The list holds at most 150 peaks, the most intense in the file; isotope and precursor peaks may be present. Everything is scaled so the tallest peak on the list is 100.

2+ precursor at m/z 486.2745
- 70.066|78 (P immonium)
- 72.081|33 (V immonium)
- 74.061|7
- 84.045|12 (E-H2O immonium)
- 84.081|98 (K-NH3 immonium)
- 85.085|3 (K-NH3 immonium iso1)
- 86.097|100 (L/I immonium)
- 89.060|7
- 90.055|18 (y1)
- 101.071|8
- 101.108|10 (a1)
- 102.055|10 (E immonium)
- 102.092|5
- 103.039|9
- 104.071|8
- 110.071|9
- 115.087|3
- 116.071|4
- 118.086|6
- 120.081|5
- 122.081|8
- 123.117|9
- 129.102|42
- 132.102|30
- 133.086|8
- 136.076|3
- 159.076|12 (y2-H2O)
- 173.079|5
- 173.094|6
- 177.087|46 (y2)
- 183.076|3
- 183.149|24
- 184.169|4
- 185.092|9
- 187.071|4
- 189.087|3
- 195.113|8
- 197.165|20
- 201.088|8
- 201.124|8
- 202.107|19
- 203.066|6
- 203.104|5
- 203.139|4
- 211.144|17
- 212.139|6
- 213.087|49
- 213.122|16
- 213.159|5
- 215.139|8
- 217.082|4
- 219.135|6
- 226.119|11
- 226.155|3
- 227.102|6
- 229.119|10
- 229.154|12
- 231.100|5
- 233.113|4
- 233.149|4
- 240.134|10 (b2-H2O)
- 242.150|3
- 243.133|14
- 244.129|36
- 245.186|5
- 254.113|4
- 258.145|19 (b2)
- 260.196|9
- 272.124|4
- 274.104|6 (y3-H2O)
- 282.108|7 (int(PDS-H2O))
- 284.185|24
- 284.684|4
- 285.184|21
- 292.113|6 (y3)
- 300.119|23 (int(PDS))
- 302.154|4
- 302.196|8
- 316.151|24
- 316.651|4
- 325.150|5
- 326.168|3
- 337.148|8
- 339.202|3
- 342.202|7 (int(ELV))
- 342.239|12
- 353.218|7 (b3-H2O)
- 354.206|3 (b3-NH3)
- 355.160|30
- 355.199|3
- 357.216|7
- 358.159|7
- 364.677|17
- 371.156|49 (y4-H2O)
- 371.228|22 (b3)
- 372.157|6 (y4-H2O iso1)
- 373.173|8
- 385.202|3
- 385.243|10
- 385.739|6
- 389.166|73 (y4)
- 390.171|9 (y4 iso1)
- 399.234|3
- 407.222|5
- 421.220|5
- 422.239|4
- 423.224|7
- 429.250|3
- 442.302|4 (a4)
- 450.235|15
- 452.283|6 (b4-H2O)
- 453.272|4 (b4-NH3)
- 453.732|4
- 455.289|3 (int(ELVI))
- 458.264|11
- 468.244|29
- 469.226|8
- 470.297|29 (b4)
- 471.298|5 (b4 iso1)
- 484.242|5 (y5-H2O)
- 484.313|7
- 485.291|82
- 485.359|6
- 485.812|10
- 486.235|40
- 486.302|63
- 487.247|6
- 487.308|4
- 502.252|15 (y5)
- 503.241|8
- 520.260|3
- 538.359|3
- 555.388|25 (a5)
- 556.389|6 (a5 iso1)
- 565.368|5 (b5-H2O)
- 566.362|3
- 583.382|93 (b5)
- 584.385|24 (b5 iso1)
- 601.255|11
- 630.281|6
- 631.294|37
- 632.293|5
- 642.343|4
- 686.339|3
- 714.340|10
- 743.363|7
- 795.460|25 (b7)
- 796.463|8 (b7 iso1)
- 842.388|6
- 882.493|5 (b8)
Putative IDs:
#1 KELVIPDSA, probability 99%
Modified residues: none | Formula: C43H74N10O15 | Monoisotopic mass: 970.5335 Da | Precursor error: +1.0 ppm | Intensity explained: 44% | Source protein: Ral guanine nucleotide dissociation stimulator-like 1 (RGL1, Q9NZL6) | Protein positions: 706-714 | Taxon: Homo sapiens | Measured neutral mass: 970.534 Da | Residues whose order the peaks leave open: K1-E2

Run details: Source organism: Homo sapiens. The sample: strain: HMy2.C1R transfected with HLA-B*40:02; material: B lymphoblastoid cells; extract: HLA class I-bound peptides (W6/32 immunoaffinity, acid elution). The spectra come from peptides that were not subjected to protease digestion. Acquisition: HCD on Q Exactive.